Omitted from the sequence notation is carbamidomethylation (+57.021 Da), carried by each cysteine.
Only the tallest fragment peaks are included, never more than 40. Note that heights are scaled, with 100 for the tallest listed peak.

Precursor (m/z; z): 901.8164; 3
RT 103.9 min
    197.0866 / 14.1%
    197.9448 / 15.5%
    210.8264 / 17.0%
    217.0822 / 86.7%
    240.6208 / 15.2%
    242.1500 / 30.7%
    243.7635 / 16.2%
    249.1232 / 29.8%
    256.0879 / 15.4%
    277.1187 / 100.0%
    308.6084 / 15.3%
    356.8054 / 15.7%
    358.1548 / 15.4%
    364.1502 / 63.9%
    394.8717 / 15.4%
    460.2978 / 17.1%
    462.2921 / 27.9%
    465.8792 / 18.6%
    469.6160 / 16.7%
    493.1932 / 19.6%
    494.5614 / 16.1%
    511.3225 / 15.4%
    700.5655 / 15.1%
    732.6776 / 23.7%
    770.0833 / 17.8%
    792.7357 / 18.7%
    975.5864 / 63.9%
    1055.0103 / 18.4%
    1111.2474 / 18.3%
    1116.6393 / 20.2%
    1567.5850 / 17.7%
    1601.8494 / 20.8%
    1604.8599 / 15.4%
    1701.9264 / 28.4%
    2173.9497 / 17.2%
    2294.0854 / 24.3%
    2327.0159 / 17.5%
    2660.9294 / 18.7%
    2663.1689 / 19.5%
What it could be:
#1 TDFEVGILQVYDGYKPFIGVTTLK (prob. 0.90)
PTMs: none
Formula: C128H195N27O37
Monoisotopic mass: 2702.4207 Da
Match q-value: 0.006
Order not fixed by the main ion series: T1-D2, V5-V10, Y11-K15, P16-V20, T21-K24
Annotation:
ion	m/z
b2	217.0822
b3	364.1502
y4	462.2921
b4	493.1932
y9	975.5864
y14	1601.8494

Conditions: For digestion, trypsin was used. Tandem mass spectra were obtained on Q Exactive.